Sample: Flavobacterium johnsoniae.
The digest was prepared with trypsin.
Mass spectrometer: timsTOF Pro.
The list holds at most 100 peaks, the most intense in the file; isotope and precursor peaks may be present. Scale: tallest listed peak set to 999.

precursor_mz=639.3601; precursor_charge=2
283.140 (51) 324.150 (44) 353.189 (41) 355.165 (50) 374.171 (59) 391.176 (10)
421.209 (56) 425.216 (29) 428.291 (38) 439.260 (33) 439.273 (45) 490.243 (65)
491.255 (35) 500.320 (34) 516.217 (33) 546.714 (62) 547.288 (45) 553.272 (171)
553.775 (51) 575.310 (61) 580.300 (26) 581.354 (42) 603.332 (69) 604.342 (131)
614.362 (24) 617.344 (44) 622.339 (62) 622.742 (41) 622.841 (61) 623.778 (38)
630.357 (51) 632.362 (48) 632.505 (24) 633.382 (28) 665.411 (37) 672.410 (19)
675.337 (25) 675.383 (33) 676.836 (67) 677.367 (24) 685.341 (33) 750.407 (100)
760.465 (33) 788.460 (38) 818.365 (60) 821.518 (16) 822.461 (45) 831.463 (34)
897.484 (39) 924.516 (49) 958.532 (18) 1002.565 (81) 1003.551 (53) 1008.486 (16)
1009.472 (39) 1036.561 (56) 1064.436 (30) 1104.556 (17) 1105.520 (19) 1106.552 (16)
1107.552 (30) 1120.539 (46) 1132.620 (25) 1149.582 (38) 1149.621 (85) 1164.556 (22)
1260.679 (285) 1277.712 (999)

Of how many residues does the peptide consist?
Number of residues: 11.

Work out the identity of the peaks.
mz,ion
391.176,y3
490.243,y4
603.332,y5
750.407,y6
1149.621,y10
575.310,y10²⁺
675.383,b6
788.460,b7
1002.565,b9
439.273,b4-H2O
630.357,prec-H2O²⁺
1277.712,prec

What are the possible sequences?
- KNTIAFLVDEK (prob. 0.98)

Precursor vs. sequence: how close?
Theory gives m/z 639.3586; the error is then +2.3 ppm.

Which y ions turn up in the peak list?
y3, y4, y5, y6 and y10.

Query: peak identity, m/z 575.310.
That peak, m/z 575.310, is y10²⁺: the last 10 residues (NTIAFLVDEK), charge 2+.

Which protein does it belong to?
beta-N-acetylhexosaminidase (BKM63_23295, A0A1J7CJG8), residues 82 to 92; the same sequence is also encoded elsewhere (other genes: 1).